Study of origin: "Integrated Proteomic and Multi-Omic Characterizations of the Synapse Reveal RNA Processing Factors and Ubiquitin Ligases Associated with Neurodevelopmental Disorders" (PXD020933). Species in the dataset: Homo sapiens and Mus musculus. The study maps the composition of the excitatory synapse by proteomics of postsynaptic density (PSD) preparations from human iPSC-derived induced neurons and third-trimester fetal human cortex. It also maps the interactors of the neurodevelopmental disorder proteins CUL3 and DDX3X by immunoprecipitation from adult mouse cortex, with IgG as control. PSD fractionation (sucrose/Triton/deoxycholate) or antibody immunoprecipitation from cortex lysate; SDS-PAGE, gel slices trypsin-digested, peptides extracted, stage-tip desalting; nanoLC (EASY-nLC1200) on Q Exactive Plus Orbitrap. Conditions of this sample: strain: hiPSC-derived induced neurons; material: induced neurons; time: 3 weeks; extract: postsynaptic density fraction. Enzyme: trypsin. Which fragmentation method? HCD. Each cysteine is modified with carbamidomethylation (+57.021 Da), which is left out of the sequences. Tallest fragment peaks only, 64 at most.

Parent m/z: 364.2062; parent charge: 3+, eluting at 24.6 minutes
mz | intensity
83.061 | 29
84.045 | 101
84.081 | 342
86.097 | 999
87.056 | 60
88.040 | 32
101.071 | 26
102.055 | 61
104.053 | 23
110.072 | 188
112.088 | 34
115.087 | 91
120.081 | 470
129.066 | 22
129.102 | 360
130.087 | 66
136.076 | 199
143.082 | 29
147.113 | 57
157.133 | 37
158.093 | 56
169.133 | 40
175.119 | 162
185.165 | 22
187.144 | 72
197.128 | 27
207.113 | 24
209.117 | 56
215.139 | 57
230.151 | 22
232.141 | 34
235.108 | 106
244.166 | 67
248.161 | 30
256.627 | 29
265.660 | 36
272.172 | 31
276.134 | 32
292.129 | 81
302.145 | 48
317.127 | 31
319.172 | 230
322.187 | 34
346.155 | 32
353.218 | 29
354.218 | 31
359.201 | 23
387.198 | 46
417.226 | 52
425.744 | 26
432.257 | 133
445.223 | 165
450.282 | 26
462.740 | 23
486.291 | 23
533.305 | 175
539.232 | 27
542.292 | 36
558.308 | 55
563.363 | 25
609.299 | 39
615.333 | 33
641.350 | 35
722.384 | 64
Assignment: KGCVITISGR
Assignment confidence: 0.99
Other possibilities: nothing close
Elemental formula: C45H83N15O14S
Calculated mass: 1089.5965 Da
Mass error: +0.3 ppm
Explained intensity: 46%
Precursor neutral mass: 1089.597 Da
Stretches of unproven order: K1-C3
Assigned peaks: 86.10 imm L/I | 84.08 imm K-NH3 | 319.17 y3 | 533.31 y5 | 445.22 b4 | 175.12 y1 | 432.26 y4 | 158.09 y1-NH3 | 558.31 b5 | 417.23 a4 | 302.15 y3-NH3 | 641.35 b6-H2O | 112.09 imm R-NH3 | 232.14 y2 | 346.16 b3 | 317.13 internal-GCV